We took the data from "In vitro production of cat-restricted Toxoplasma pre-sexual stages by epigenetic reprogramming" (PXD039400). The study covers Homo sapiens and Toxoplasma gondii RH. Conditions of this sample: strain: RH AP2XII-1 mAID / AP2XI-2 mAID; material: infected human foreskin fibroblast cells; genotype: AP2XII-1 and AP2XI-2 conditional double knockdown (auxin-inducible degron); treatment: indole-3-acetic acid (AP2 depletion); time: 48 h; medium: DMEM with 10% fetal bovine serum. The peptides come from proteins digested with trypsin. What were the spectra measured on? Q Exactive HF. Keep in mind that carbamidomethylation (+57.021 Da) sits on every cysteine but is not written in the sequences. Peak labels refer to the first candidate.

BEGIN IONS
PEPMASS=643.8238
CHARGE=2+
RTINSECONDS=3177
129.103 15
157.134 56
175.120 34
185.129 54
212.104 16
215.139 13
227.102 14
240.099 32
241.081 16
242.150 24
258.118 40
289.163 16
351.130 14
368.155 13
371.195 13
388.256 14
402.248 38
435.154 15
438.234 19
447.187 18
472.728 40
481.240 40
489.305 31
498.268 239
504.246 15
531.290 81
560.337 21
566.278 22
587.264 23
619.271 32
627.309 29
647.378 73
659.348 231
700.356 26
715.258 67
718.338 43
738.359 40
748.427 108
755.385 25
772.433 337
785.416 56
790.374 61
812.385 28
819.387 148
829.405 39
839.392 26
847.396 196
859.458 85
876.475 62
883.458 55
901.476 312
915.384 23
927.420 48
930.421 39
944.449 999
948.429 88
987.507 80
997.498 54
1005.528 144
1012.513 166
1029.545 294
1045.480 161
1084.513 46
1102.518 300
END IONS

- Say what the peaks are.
  944.449: y8, 1102.518: y10, 498.268: y4, 847.396: y7, 790.374: y6, 157.134: a2, 185.129: b2, 927.420: y8-NH3, 1084.513: y10-H2O, 481.240: y4-NH3, 472.728: y8²⁺, 175.120: y1, 627.309: y5, 242.150: b3, 447.187: int PGYE, 227.102: int EP

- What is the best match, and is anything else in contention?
  #1 AIGTPGYEPPER: confident, 99%

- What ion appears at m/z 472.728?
  m/z 472.728 = y8²⁺; the last 8 residues (PGYEPPER), charge 2+.

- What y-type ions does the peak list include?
  y1, y4, y5, y6, y7, y8 and y10.

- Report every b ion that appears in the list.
  b2 and b3.

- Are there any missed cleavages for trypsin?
  No missed sites.